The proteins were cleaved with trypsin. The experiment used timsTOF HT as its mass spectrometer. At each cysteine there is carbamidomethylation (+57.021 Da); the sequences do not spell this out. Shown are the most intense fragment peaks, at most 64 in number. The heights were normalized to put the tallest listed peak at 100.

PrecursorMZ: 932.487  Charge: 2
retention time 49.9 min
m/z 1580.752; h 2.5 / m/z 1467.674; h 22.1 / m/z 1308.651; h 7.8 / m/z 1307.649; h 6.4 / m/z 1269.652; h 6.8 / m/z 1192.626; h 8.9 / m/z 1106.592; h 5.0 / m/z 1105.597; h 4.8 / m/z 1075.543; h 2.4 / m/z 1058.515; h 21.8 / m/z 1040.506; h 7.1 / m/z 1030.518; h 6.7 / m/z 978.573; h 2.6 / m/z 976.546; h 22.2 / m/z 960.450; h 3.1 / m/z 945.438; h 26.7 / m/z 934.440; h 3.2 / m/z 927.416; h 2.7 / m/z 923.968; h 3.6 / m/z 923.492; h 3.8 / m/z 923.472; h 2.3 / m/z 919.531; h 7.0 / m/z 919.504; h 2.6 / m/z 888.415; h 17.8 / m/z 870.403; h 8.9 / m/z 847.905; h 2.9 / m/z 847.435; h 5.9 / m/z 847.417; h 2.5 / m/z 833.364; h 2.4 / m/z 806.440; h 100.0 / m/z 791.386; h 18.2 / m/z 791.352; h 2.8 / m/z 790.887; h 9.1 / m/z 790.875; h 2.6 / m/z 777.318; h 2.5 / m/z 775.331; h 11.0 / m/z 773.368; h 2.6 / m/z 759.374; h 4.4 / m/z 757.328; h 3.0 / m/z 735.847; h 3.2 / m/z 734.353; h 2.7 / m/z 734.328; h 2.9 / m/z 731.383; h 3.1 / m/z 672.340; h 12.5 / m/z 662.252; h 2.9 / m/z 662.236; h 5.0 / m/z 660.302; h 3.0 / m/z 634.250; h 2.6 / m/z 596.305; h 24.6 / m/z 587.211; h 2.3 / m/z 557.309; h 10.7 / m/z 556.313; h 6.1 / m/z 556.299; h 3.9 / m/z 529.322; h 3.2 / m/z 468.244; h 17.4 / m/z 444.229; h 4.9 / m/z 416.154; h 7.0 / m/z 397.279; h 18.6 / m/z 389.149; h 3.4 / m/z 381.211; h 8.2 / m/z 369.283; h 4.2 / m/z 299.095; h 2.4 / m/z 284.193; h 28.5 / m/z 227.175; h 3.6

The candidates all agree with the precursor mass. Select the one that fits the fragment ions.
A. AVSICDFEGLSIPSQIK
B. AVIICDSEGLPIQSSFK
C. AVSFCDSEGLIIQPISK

Best fit: B
Counting the matched b and y ions gives 1 for A, 22 for B and 1 for C.

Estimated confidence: 0.99
Interpreted peaks:
381.21 → y3 +SFK
468.24 → y4 +S
596.31 → y5 +Q
806.44 → y7 +PI
919.53 → y8 +L
976.55 → y9 +G
1105.60 → y10 +E
1192.63 → y11 +S
1307.65 → y12 +D
1467.67 → y13 +C
734.35 → y13++
1580.75 → y14 +I
790.89 → y14++
847.44 → y15++ +I
284.19 → b3 +AVI
397.28 → b4 +I
557.31 → b5 +C
672.34 → b6 +D
759.37 → b7 +S
888.42 → b8 +E
945.44 → b9 +G
1058.52 → b10 +L
870.40 → b8-H2O
927.42 → b9-H2O
1040.51 → b10-H2O
1030.52 → a10
923.47 → prec-H2O++
923.97 → prec-NH3++
227.18 → int(II)
389.15 → int(ICD)
1106.59 → y10 isotope
1308.65 → y12 isotope